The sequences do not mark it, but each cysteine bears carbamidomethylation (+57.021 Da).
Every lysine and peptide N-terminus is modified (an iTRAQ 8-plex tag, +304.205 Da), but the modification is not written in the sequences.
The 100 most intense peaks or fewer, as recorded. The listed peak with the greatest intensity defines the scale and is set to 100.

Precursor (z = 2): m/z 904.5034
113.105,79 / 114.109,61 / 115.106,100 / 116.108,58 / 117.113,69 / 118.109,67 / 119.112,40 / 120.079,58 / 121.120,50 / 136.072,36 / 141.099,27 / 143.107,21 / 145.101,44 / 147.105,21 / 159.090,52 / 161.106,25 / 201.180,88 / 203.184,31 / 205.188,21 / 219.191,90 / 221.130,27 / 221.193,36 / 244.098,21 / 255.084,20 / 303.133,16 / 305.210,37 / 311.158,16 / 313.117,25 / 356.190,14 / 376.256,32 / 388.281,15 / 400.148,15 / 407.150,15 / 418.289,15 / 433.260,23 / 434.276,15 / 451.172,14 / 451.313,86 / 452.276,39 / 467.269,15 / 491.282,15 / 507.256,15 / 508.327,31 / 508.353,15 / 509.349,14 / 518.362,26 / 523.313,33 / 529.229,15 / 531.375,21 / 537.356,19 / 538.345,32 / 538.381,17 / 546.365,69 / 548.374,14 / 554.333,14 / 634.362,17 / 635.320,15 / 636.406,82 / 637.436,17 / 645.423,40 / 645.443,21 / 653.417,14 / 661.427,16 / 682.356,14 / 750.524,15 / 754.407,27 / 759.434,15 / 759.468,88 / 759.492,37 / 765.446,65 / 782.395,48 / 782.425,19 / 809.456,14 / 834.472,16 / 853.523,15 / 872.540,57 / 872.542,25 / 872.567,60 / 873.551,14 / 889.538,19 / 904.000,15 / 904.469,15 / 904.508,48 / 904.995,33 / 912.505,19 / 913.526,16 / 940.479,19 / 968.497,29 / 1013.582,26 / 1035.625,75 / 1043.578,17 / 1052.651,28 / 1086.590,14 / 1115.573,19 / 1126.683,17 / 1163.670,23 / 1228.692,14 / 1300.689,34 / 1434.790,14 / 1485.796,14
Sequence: FALESFWDGK
Confidence: very likely
Molecular formula: C72[13C]14H126N18[15N]2O22
Monoisotopic mass: 1806.9766 Da
Error: +8.7 ppm
Matched intensity: 30%
Bond coverage: 6 of 9
Precursor neutral mass: 1806.992 Da
Order not fixed by the main ion series: S5-D8
Explained peaks: 451.313 [y(1)], 508.327 [y(2)], 452.276 [b(1)], 523.313 [b(2)], 636.406 [b(3)], 765.446 [b(4)], 159.090 [imm(W)], 305.210 [intact tag], 113.105 [tag reporter], 114.109 [tag reporter], 115.106 [tag reporter], 116.108 [tag reporter], 117.113 [tag reporter], 118.109 [tag reporter], 119.112 [tag reporter], 121.120 [tag reporter]

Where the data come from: The specimen is from Arachis hypogaea. The sample: run type: fraction series; material: shell; extract: high-pH reversed-phase peptide fraction; itraq channels: mixed treatment conditions. Digestion enzyme: trypsin. The peptides were measured on TripleTOF 5600.